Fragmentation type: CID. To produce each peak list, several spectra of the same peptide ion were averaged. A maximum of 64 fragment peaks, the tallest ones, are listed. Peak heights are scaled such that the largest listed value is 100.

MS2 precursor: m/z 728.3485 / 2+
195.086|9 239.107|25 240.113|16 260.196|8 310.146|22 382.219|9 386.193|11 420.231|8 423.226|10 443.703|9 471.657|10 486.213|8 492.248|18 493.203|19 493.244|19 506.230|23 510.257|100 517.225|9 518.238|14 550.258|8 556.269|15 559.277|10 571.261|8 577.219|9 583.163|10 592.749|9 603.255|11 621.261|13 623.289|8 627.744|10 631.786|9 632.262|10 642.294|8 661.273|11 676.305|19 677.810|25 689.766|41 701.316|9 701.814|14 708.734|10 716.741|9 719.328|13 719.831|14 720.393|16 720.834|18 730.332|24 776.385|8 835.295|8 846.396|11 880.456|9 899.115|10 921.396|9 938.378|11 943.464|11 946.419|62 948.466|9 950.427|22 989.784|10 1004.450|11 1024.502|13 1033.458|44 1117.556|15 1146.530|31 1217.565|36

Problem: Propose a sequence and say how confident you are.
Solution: THALSPLDN(+0.98)AMER, 0.99

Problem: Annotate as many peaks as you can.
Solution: 239.107 -> b2, 310.146 -> b3, 423.226 -> b4, 492.248 -> b5-H2O, 506.230 -> y4, 510.257 -> b5, 517.225 -> y9^2, 603.255 -> y5-H2O, 621.261 -> y5, 632.262 -> b12-H2O^2, 677.810 -> y12^2, 719.328 -> parent-H2O^2, 719.831 -> parent-NH3^2, 720.393 -> b7, 946.419 -> y8, 950.427 -> b9, 1004.450 -> b10-NH3, 1033.458 -> y9, 1146.530 -> y10, 1217.565 -> y11

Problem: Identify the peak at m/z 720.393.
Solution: That peak, m/z 720.393, is b7: the first 7 residues (THALSPL), charge 1+.

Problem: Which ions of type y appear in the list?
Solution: y4, y5, y8, y9, y10, y11 and y12.

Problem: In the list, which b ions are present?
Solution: b2, b3, b4, b5, b7 and b9.

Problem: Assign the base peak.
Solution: The signal at m/z 510.257 is annotated b5: the first 5 residues (THALS), charge 1+.